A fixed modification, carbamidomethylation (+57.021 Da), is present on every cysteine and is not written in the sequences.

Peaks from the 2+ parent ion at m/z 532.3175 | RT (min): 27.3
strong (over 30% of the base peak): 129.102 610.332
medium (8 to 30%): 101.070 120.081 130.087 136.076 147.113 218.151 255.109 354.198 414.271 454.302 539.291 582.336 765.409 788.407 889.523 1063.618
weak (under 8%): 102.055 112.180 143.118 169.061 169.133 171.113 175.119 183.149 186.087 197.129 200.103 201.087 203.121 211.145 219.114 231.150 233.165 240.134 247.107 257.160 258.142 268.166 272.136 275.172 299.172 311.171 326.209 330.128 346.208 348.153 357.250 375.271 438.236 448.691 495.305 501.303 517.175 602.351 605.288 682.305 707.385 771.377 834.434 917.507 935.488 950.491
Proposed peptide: DRVPAAPPIK - near certain
Elemental formula: C48H82N14O13; Calculated monoisotopic mass: 1062.6186 Da; Explained intensity: 48%; Bond coverage: 5 of 9; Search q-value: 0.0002; Protein match: Betaine reductase complex component B subunitgamma (TPE_0062, S5ZRD6); Residues: 212-221; Order not fixed by the main ion series: D1-R2, V3-A5, P8-I9
Assigned peaks:
129.102 y1-H2O
130.087 y1-NH3
147.113 y1
240.134 int. PAA
255.109 b2-NH3
268.166 int. VPA
272.136 b2
354.198 b7^2
357.250 y3
454.302 y4
539.291 b5
582.336 a6
610.332 b6
707.385 b7

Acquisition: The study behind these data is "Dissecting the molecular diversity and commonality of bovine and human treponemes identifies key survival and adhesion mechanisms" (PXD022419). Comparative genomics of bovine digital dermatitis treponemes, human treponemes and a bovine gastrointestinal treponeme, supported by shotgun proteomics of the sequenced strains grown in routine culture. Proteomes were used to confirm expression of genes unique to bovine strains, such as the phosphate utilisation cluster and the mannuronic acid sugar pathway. Experimental condition: organism: Treponema pedis; material: cell pellet. The digestion used trypsin. Instrument used: Q Exactive.